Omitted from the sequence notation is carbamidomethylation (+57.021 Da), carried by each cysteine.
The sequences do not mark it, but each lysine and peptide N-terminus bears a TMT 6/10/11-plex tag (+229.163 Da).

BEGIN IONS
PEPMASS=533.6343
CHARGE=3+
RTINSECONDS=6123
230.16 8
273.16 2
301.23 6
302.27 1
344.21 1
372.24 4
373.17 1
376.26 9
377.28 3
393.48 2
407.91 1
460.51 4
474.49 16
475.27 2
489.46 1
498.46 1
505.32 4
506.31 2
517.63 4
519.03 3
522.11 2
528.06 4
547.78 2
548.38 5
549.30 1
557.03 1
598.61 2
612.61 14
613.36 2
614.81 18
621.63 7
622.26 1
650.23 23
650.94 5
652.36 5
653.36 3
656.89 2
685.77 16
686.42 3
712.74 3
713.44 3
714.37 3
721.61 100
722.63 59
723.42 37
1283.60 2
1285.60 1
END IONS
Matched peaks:
376.26	y1
377.28	y1 13C
505.32	y2
547.78	b7^2+
612.61	b8^2+
Peptide call: NIM(ox)DLYVEK
Reliability: 0.70
Competing matches: FEPEYSQIK (confidence 0.10)
More than one sequence is compatible with the scan.
Observed mass: 1597.881 Da

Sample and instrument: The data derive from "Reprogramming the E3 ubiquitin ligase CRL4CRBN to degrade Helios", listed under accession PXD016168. organism=Homo sapiens. Experimental condition: run type: fraction series; strain: Jurkat; material: cells; health: T-cell acute lymphoblastic leukemia cell line; time: 4 hours; tmt channels: vehicle (DMSO) x3, ALV1 1 µM, ALV2 1 µM; fraction: 4. Protease: trypsin. Instrument: Orbitrap Fusion Lumos (fragmentation by CID). Low-resolution MS/MS; allow 0.5 m/z on fragment masses.